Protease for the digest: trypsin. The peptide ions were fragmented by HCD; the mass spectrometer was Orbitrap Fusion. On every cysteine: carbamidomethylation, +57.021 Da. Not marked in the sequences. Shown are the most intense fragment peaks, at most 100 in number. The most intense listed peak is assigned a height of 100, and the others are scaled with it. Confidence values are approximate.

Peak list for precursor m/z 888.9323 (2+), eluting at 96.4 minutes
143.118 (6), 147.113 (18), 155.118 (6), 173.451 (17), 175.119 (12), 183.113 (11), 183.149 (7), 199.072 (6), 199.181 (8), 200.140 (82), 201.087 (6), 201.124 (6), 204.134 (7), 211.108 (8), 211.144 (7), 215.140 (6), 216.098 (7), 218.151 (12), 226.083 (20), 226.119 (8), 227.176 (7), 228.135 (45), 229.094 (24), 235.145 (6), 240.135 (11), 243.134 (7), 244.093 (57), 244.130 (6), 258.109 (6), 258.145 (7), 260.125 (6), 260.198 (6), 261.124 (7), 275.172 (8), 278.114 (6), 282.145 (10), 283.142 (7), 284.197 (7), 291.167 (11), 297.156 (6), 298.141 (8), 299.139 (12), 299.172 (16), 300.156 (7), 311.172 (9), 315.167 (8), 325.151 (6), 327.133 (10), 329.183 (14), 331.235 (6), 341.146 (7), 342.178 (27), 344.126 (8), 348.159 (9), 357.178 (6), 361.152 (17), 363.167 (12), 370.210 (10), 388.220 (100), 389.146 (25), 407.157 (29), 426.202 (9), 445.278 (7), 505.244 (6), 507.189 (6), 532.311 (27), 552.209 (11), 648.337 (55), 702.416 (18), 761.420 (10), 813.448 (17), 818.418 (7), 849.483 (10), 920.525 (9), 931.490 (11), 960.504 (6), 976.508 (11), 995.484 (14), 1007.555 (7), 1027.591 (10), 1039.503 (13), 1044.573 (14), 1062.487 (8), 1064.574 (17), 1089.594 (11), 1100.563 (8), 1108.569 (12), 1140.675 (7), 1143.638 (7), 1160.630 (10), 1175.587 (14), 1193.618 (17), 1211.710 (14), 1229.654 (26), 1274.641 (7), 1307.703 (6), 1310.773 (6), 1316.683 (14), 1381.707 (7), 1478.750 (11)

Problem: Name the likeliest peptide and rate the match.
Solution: ENYYVLSM[Oxidation]LPYPSGK [99%]

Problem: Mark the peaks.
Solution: 388.220 [y4]; 244.093 [b2]; 648.337 [y6]; 407.157 [b3]; 389.146 [b3-H2O]; 226.083 [b2-H2O]; 147.113 [y1]; 995.484 [y9]; 1044.573 [y10-CH4SO]; 1108.569 [y10]; 931.490 [y9-CH4SO]; 291.167 [y3]; 552.209 [b4-H2O]; 370.210 [y4-H2O]; 761.420 [y7]; 426.202 [internal YYV]; 348.159 [internal LSM[Oxidation]]; 204.134 [y2]; 1143.638 [y11-CH4SO]; 216.098 [a2]
Probable second peptide in the scan: NIANGIEGSAFGISNLAK (2+), giving 218.151 [y2]; 228.135 [b2]; 299.172 [b3]; 331.235 [y3]; 445.278 [y4]; 532.311 [y5]; 702.416 [y7]; 849.483 [y8]; 920.525 [y9]; 1007.555 [y10]; 1064.574 [y11]; 1193.618 [y12]